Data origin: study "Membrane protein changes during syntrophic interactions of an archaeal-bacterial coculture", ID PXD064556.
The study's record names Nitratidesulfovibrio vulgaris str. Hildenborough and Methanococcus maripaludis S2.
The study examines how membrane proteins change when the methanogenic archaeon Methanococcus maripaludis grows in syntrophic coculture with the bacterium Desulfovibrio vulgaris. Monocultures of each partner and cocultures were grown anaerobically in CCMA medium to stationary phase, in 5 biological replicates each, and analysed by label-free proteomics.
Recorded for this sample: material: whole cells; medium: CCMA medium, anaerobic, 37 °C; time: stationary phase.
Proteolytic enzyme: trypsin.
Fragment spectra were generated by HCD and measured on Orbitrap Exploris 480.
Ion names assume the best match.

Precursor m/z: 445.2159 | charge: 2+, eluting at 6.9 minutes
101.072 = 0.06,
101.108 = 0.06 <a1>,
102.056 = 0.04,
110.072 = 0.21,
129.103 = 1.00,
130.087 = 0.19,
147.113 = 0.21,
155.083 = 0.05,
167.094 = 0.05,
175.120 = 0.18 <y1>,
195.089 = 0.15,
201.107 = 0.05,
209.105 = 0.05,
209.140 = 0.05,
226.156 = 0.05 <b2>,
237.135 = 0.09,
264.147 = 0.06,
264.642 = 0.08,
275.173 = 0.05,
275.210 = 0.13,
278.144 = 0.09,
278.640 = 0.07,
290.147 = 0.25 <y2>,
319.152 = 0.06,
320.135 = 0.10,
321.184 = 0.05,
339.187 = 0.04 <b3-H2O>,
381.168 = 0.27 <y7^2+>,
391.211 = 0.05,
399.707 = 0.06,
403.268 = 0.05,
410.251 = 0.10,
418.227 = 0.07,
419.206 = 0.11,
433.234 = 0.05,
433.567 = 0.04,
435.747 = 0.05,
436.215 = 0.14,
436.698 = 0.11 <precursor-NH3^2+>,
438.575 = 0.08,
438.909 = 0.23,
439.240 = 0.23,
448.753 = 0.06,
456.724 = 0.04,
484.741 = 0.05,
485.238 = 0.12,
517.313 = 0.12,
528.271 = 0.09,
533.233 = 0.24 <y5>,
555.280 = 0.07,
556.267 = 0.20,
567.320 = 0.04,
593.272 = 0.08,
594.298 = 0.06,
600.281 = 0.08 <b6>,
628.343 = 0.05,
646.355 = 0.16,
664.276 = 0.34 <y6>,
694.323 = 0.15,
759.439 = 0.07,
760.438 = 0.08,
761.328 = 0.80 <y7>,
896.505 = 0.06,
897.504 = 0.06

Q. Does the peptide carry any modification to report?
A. No, none.

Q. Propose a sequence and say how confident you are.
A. KPMGADDR
How sure: very strong
Looks chimeric with: QAHVHIENGAKK, 3+, precursor 444.58. Ions: 147.113 is y1, 275.210 is y2, 403.268 is y4, 517.313 is y5, 646.355 is y6, 759.439 is y7, 896.505 is y8